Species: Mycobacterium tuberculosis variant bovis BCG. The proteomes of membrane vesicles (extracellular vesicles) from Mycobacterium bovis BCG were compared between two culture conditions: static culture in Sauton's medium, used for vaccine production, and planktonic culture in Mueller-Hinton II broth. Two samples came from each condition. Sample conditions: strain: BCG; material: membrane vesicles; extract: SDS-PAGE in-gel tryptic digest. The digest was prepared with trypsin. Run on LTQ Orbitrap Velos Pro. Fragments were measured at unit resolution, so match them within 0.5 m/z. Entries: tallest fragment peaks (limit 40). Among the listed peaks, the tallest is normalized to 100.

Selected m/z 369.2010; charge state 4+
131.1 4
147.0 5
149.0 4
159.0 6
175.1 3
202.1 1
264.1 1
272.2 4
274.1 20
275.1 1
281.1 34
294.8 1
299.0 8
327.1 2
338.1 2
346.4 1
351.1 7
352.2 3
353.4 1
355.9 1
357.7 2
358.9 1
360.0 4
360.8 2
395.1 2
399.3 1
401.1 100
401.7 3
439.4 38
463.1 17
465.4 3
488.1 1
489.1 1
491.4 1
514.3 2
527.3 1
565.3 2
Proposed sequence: SADPH[Carbamidomethyl]AKPVIEPR, low or SADPHAK[Carbamidomethyl]PVIEPR, very low
Localization is not certain.
Neutral mass: 1472.775 Da
Peak annotations under the best match: a(2) 131.1, b(2) 159.0, y(1) 175.1, y(2) 272.2, b(3) 274.1, y(10)+++ or y(3) 401.1, y(11)+++ 439.4, y(12)+++ 463.1, y(4) 514.3